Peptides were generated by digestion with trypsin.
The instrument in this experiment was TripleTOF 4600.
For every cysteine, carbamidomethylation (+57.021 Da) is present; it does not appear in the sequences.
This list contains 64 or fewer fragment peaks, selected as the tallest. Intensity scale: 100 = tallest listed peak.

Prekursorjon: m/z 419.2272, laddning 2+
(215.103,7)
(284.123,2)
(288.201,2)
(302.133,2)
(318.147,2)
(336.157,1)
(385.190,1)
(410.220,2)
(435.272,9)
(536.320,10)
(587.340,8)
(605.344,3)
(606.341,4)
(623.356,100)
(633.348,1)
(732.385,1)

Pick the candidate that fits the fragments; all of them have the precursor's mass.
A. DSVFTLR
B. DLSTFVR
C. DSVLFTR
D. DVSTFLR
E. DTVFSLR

Option D. Series b and y, matched ions: 3 for A, 0 for B, 2 for C, 6 for D and 1 for E.

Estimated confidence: very high
Ion assignments: 623.356 (y5+), 536.320 (y4+), 435.272 (y3+), 215.103 (b2+), 605.344 (y5-H2O+), 410.220 (precursor-H2O++), 288.201 (y2+), 302.133 (b3+), 318.147 (int(STF-H2O)), 284.123 (b3-H2O+), 336.157 (int(STF))